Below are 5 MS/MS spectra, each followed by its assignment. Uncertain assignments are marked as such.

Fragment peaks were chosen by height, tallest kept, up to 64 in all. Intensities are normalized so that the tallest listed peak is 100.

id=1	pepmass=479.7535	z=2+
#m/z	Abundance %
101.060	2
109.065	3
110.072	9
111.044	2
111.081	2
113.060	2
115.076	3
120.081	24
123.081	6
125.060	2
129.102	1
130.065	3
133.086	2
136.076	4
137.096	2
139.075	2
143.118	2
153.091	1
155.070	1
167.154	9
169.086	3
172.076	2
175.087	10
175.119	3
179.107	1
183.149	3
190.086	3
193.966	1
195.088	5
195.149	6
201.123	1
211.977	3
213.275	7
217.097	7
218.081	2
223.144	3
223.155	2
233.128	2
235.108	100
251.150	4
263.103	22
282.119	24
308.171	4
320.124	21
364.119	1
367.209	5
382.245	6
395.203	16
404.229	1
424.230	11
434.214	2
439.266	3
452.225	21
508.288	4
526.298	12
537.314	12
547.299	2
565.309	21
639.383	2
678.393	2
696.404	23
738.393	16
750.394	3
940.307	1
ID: DFGLSGHIL
Match probability: 0.99
Chemical formula: C44H67N11O13
Identified fragments: 110.07 = imm H; 120.08 = imm F; 195.09 = int GH; 201.12 = int LS; 223.16 = int HI-CO; 235.11 = a2; 251.15 = int HI; 263.10 = b2; 282.12 = int SGH; 308.17 = int GHI; 320.12 = b3; 382.25 = y3; 395.20 = int LSGH; 439.27 = y4; 508.29 = y5-H2O; 526.30 = y5; 639.38 = y6; 678.39 = y7-H2O; 696.40 = y7

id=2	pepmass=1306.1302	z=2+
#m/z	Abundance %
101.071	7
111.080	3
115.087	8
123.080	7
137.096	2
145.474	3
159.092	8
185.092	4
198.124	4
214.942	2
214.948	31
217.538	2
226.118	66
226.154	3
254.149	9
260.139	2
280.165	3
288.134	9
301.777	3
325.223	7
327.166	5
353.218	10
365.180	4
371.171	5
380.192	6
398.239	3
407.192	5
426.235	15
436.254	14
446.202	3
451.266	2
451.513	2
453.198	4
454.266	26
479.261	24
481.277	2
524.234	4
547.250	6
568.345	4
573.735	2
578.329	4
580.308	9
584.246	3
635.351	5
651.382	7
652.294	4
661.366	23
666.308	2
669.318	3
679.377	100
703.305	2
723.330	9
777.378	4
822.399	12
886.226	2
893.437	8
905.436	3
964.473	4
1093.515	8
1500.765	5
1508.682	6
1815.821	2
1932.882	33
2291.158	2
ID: VTPQPGVPPEEAGAAVAAESSTGTWTT
Match probability: 0.60
Identified fragments: 101.07 = imm Q; 159.09 = imm W; 254.15 = int PGV; 280.17 = b3-H2O; 327.17 = int TPQ; 380.19 = int PQPG; 398.24 = a4; 407.19 = y3; 426.24 = b4; 446.20 = int TGTW; 453.20 = int PPEE; 479.26 = int PQPGV; 524.23 = int PPEEA; 547.25 = y5-H2O; 580.31 = b6; 651.38 = a7; 661.37 = b7-H2O; 666.31 = y6; 679.38 = b7; 1500.77 = b16; 1932.88 = y20

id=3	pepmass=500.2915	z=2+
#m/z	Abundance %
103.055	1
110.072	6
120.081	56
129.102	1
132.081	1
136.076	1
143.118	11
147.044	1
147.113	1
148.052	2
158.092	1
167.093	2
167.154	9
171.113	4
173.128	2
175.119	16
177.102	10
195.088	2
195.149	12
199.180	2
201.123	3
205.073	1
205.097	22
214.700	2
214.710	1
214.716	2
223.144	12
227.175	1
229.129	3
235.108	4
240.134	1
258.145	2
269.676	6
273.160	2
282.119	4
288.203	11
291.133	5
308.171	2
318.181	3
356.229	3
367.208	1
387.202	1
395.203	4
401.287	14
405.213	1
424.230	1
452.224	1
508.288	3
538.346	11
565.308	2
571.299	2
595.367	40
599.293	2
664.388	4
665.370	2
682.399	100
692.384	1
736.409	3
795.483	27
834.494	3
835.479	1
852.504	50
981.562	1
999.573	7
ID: FGLSGHILR
Match probability: 0.99
Chemical formula: C46H74N14O11
Identified fragments: 110.07 = imm H; 120.08 = imm F; 143.12 = int GL-CO; 158.09 = y1-NH3; 167.09 = int GH-CO; 171.11 = int GL; 173.13 = int LS-CO; 175.12 = y1; 177.10 = a2; 195.09 = int GH; 199.18 = int IL-CO; 201.12 = int LS; 205.10 = b2; 227.18 = int IL; 240.13 = int GLS-H2O; 258.15 = int GLS; 269.68 = y4++; 282.12 = int SGH; 288.20 = y2; 308.17 = int GHI; 318.18 = b3; 387.20 = b4-H2O; 395.20 = int LSGH; 401.29 = y3; 405.21 = b4; 538.35 = y4; 571.30 = a6; 595.37 = y5; 599.29 = b6; 664.39 = y6-H2O; 665.37 = y6-NH3; 682.40 = y6; 795.48 = y7; 834.49 = y8-H2O; 835.48 = y8-NH3; 852.50 = y8; 999.57 = parent

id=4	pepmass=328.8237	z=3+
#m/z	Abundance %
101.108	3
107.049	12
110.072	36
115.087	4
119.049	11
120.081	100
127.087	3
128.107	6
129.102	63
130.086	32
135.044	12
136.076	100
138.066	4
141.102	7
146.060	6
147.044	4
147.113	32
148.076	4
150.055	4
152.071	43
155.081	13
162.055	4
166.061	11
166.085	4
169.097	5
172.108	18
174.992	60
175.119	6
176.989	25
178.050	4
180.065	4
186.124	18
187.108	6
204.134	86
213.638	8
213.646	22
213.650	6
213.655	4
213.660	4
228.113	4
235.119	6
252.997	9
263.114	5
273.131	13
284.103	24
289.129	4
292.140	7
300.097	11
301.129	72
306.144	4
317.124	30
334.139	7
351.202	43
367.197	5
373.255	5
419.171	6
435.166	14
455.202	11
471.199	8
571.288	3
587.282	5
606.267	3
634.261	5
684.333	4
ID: YHP(ox)GYFGK
Match probability: 0.65
Identified fragments: 101.11 = imm K; 110.07 = imm H; 120.08 = imm F; 129.10 = y1-H2O; 130.09 = y1-NH3; 136.08 = imm Y; 147.11 = y1; 186.12 = y2-H2O; 187.11 = y2-NH3; 204.13 = y2; 273.13 = a2; 301.13 = b2; 334.14 = int P(ox)GY; 351.20 = y3; 471.20 = b4; 571.29 = y5; 606.27 = a5; 634.26 = b5; 684.33 = y6

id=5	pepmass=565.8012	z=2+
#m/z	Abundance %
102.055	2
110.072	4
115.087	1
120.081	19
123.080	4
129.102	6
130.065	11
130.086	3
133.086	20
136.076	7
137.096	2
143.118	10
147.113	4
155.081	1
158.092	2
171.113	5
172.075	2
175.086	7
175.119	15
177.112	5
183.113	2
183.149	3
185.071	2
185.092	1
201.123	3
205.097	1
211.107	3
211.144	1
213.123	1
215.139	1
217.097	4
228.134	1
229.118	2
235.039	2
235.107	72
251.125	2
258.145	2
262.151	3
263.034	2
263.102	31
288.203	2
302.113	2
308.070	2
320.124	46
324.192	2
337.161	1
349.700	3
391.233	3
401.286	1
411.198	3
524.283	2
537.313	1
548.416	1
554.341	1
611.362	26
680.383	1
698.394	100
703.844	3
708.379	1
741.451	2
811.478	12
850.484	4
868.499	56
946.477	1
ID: DFGLSGH(ox)ILR
Match probability: 0.90
Chemical formula: C50H79N15O15
Identified fragments: 110.07 = imm H; 120.08 = imm F; 143.12 = int GL-CO; 158.09 = y1-NH3; 171.11 = int GL; 175.12 = y1; 183.11 = int LS-H2O; 201.12 = int LS; 205.10 = int FG; 235.11 = a2; 258.15 = int GLS; 263.10 = b2; 288.20 = y2; 302.11 = b3-H2O; 320.12 = b3; 349.70 = y6++; 401.29 = y3; 411.20 = int LSGH(ox); 537.31 = y4-NH3; 554.34 = y4; 611.36 = y5; 680.38 = y6-H2O; 698.39 = y6; 811.48 = y7; 850.48 = y8-H2O; 868.50 = y8

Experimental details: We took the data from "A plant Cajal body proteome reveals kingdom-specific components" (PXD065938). Taxon: Nicotiana benthamiana. The protease used was trypsin. Fragments with a clear isotope pattern were recalculated as singly charged ions.